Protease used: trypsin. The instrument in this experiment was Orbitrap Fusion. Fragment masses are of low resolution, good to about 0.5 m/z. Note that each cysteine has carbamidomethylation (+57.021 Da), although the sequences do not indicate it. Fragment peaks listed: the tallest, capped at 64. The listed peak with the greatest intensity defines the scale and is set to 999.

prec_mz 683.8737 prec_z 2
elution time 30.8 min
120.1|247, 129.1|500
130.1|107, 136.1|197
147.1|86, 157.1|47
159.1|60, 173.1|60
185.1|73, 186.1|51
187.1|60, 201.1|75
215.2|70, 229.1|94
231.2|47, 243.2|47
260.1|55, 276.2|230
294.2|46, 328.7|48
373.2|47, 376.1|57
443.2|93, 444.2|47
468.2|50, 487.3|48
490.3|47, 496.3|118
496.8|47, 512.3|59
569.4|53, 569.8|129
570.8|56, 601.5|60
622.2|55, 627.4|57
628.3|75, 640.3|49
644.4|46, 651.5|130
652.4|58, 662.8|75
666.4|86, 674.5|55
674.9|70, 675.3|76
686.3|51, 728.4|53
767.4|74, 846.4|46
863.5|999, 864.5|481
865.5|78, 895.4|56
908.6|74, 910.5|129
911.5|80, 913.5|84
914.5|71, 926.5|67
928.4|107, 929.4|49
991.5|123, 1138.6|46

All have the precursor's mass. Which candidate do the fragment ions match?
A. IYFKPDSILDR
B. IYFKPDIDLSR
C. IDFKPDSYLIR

Best fit: C

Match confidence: 0.99
What each peak is: 120.1 (immonium F), 136.1 (immonium Y), 157.1 (y1-H2O), 201.1 (a2), 229.1 (b2), 376.1 (b3), 487.3 (b4-NH3), 496.3 (y8 2+), 569.8 (y9 2+), 601.5 (b5), 627.4 (y10 2+), 651.5 (y5), 652.4 (y5 M+1), 846.4 (y7-NH3), 863.5 (y7), 864.5 (y7 M+1), 991.5 (y8), 1138.6 (y9)